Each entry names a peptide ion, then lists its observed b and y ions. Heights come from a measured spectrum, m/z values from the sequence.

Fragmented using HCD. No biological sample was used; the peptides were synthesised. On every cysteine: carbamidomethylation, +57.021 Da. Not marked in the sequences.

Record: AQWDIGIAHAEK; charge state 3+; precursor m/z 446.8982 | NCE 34
* 147.1128 (16.0) = y1
* 200.1030 (52.0) = b2
* 242.6293 (5.0) = y4 2+
* 276.1554 (7.0) = y2
* 278.1479 (5.0) = y5 2+
* 334.6899 (3.0) = y6 2+
* 347.1925 (25.0) = y3
* 363.2007 (16.0) = y7 2+
* 419.7427 (9.0) = y8 2+
* 477.2562 (4.0) = y9 2+
* 484.2514 (34.0) = y4
* 501.2092 (1.0) = b4
* 555.2885 (57.0) = y5
* 570.2958 (3.0) = y10 2+
* 668.3726 (15.0) = y6
* 671.3148 (2.0) = b6
* 725.3940 (100.0) = y7
* 838.4781 (36.0) = y8
* 953.5051 (30.0) = y9
* 992.4948 (2.0) = b9

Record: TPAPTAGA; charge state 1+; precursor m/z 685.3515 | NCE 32
* 199.1077 (32.0) = b2
* 218.1135 (7.0) = y3
* 270.1448 (34.0) = b3
* 319.1612 (8.0) = y4
* 367.1976 (7.0) = b4
* 416.2140 (100.0) = y5
* 468.2453 (7.0) = b5
* 487.2511 (16.0) = y6
* 539.2824 (10.0) = b6
* 584.3038 (8.0) = y7
* 596.3038 (3.0) = b7

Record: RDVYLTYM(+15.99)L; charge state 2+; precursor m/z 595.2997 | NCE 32
* 132.1019 (15.0) = y1
* 272.1353 (6.0) = b2
* 279.1373 (54.0) = y2
* 371.2037 (9.0) = b3
* 442.2006 (7.0) = y3
* 534.2671 (27.0) = b4
* 647.3511 (59.0) = b5
* 748.3988 (100.0) = b6
* 911.4622 (99.0) = b7
* 1058.4976 (14.0) = b8

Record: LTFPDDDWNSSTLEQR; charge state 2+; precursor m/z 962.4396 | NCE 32
* 175.1190 (22.0) = y1
* 215.1390 (26.0) = b2
* 303.1775 (54.0) = y2
* 432.2201 (34.0) = y3
* 545.3042 (23.0) = y4
* 646.3519 (25.0) = y5
* 733.3839 (50.0) = y6
* 781.8395 (82.0) = y13 2+
* 820.4159 (78.0) = y7
* 855.3737 (35.0) = y14 2+
* 934.4589 (100.0) = y8
* 1120.5382 (72.0) = y9
* 1235.5651 (36.0) = y10
* 1278.5273 (5.0) = b11
* 1350.5920 (29.0) = y11
* 1465.6190 (33.0) = y12
* 1562.6718 (91.0) = y13
* 1709.7401 (8.0) = y14

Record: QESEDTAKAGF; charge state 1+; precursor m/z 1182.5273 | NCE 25
* 422.2398 (37.0) = y4
* 474.1831 (6.0) = b4
* 493.2769 (27.0) = y5
* 589.2100 (7.0) = b5
* 594.3246 (41.0) = y6
* 690.2577 (9.0) = b6
* 709.3515 (13.0) = y7
* 761.2948 (33.0) = b7
* 889.3898 (43.0) = b8
* 925.4261 (30.0) = y9
* 960.4269 (100.0) = b9
* 1017.4484 (27.0) = b10

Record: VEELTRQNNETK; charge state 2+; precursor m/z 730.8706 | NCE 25
* 147.1128 (19.0) = y1
* 229.1183 (18.0) = b2
* 248.1605 (89.0) = y2
* 358.1609 (14.0) = b3
* 377.2031 (12.0) = y3
* 471.2449 (4.0) = b4
* 491.2460 (9.0) = y4
* 552.2938 (26.0) = y9 2+
* 607.2940 (23.0) = b10 2+
* 616.8151 (100.0) = y10 2+
* 657.8179 (18.0) = b11 2+
* 681.3364 (19.0) = y11 2+
* 728.3937 (13.0) = b6
* 733.3475 (9.0) = y6
* 856.4523 (11.0) = b7
* 970.4952 (12.0) = b8
* 990.4963 (12.0) = y8
* 1084.5382 (11.0) = b9
* 1103.5803 (4.0) = y9
* 1213.5808 (87.0) = b10
* 1232.6229 (8.0) = y10
* 1314.6284 (24.0) = b11

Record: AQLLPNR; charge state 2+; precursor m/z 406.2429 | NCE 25
* 175.1190 (3.0) = y1
* 200.1030 (52.0) = b2
* 313.1870 (23.0) = b3
* 370.7243 (1.0) = y6 2+
* 386.2146 (49.0) = y3
* 426.2711 (2.0) = b4
* 499.2987 (34.0) = y4
* 612.3828 (100.0) = y5

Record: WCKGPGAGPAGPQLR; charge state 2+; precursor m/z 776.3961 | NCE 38
* 175.1190 (15.0) = y1
* 288.2030 (2.0) = y2
* 347.1172 (20.0) = b2
* 369.7165 (1.0) = y7 2+
* 510.7829 (11.0) = y11 2+
* 513.3143 (7.0) = y4
* 532.2336 (9.0) = b4
* 539.2936 (2.0) = y12 2+
* 570.3358 (12.0) = y5
* 603.3411 (16.0) = y13 2+
* 641.3729 (2.0) = y6
* 683.3564 (4.0) = y14 2+
* 738.4257 (26.0) = y7
* 795.4471 (47.0) = y8
* 866.4843 (14.0) = y9
* 923.5057 (16.0) = y10
* 1020.5585 (66.0) = y11
* 1077.5800 (100.0) = y12
* 1205.6749 (22.0) = y13
* 1365.7056 (2.0) = y14

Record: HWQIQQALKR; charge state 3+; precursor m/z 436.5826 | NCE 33
* 175.1190 (59.0) = y1
* 208.6526 (5.0) = y3 2+
* 226.6057 (2.0) = b3 2+
* 244.1712 (8.0) = y4 2+
* 283.1477 (4.0) = b4 2+
* 303.2139 (27.0) = y2
* 308.2005 (2.0) = y5 2+
* 324.1455 (65.0) = b2
* 347.1770 (6.0) = b5 2+
* 372.2298 (3.0) = y6 2+
* 411.2063 (4.0) = b6 2+
* 416.2980 (49.0) = y3
* 428.7718 (4.0) = y7 2+
* 452.2041 (100.0) = b3
* 487.3351 (89.0) = y4
* 492.8011 (3.0) = y8 2+
* 565.2881 (63.0) = b4
* 585.8408 (9.0) = y9 2+
* 615.3937 (82.0) = y5
* 693.3467 (21.0) = b5
* 743.4523 (29.0) = y6
* 821.4053 (2.0) = b6
* 856.5363 (17.0) = y7
* 892.4424 (2.0) = b7
* 984.5949 (2.0) = y8

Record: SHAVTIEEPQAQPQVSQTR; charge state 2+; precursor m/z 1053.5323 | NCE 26
* 225.0982 (28.6) = b2
* 296.1353 (42.8) = b3
* 395.2037 (34.3) = b4
* 491.2572 (17.1) = y4
* 496.2514 (17.1) = b5
* 609.3355 (17.1) = b6
* 738.3781 (28.6) = b7
* 815.4370 (62.8) = y7
* 867.4207 (68.6) = b8
* 943.4955 (5.7) = y8
* 1239.6440 (100.0) = y11
* 1291.6277 (22.9) = b12
* 1368.6866 (34.3) = y12
* 1497.7292 (37.1) = y13
* 1610.8132 (17.1) = y14
* 1711.8610 (25.7) = y15